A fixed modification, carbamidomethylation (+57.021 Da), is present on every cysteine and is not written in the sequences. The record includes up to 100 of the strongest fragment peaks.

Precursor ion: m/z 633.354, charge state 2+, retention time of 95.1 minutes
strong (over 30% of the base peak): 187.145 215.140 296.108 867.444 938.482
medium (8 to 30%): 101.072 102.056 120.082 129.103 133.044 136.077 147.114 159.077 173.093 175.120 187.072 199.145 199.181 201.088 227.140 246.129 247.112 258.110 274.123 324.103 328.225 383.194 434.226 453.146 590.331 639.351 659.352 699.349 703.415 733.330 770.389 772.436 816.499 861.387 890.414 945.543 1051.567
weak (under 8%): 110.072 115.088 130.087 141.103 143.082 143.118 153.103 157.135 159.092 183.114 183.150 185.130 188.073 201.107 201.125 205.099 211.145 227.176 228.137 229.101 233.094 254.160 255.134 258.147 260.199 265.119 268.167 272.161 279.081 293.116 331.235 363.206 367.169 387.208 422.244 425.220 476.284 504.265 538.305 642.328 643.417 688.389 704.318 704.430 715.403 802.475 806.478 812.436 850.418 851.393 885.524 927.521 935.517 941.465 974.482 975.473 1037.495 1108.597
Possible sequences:
- TLIAPMTSIYR (confidence 0.99)
PTMs: none
Molecular formula: C57H96N14O16S
Theoretical neutral mass: 1264.6849 Da
Share of listed intensity explained: 44%
Cleavages seen: 7 of 10
From protein: NADH-cytochrome b5 reductase (CAALFM_CR09110CA, A0A1D8PTX6)
Organism: Candida albicans
Precursor neutral mass: 1264.693 Da
Stretches of unproven order: T1-L2, S8-Y10
Peak identities: y1 +R (175.120), y4 +SIY (538.305), y5 +T (639.351), y6 +M (770.389), y7 +P (867.444), y7++ (434.226), y8 +A (938.482), y9 +I (1051.567), b2 +TL (215.140), b3 +I (328.225), y7-NH3 (850.418), y7-H2O++ (425.220), a2 (187.145), internal IA-CO (157.135), internal SI-H2O (183.114), internal IA (185.130), internal LI-CO (199.181), internal PM-CO (201.107), internal SI (201.125), internal LI (227.176), internal PM (229.101), internal MT (233.094), imm. Y (136.077)

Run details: Organism(s): Candida albicans. Recorded for this sample: material: isolated mitochondria; extract: FASP trypsin digest. Peptides were produced with trypsin as the protease. Tandem mass spectra were obtained on LTQ Orbitrap Elite by means of HCD fragmentation.